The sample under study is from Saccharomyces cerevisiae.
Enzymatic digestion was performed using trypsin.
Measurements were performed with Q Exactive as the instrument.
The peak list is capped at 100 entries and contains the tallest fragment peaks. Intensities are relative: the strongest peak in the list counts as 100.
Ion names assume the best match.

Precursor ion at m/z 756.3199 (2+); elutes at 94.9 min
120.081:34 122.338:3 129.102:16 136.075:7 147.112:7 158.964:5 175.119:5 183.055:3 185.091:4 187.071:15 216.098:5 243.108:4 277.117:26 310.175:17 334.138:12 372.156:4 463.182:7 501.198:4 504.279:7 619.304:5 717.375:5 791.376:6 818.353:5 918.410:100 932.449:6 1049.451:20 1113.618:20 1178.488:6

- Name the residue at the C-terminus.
  The residue is arginine (R).

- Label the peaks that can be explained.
  918.410 (y8) | 120.081 (immonium F) | 277.117 (internal-EF) | 1049.451 (y9) | 187.071 (b2) | 334.138 (b3) | 463.182 (b4) | 504.279 (y4) | 1178.488 (y10) | 175.119 (y1) | 619.304 (y5) | 185.091 (internal-PS)

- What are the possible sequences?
  GEFEMPSDDEISR
Probability: 99%
Could also be: none